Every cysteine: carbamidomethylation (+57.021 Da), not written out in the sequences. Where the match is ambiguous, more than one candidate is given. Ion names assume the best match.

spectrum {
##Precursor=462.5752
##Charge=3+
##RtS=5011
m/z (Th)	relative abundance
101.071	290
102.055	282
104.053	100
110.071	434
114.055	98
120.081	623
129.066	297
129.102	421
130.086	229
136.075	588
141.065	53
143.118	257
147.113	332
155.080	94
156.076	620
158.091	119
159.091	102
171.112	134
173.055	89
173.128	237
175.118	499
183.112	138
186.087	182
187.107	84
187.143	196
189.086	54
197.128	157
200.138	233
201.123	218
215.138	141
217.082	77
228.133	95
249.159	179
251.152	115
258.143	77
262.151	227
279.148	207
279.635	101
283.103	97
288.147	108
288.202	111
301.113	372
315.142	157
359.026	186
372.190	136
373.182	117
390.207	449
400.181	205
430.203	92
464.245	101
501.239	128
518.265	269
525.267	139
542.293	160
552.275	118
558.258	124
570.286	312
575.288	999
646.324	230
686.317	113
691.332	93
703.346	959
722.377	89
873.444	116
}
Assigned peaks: Q immonium 101.071, internal GA 129.066, internal IG-CO 143.118, y1-NH3 158.091, internal IG 171.112, b2 173.055, y1 175.118, internal GQ 186.087, internal QV-CO 200.138, internal QV 228.133, y2 262.151, y5-NH3 2+ 279.635, b3-H2O 283.103, y5 2+ 288.147, b3 301.113, y3-NH3 373.182, y3 390.207, b4 400.181, y4-NH3 501.239, y4 518.265, a6 542.293, b6-H2O 552.275, y5-NH3 558.258, b6 570.286, y5 575.288, y6 646.324, y7-NH3 686.317, y7 703.346, b8-H2O 722.377, y9 873.444
Suggested sequence: N[Deamidated]GQVIGIGAGQQSR
Estimated probability: 99%
Modifications: deamidation on N1
Formula: C56H96N20O21
Monoisotopic mass: 1384.7059 Da
Share of listed intensity explained: 52%
Bond coverage: 12 of 13
From protein: Bifunctional purine biosynthesis protein ATIC (ATIC, P31939)
Taxon: Homo sapiens
Precursor neutral mass: 1384.704 Da
Order not fixed by the main ion series: N1-G2

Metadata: Taxonomy: Homo sapiens. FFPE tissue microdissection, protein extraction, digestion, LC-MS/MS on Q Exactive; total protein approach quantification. Protease: trypsin. Fragmentation type: HCD.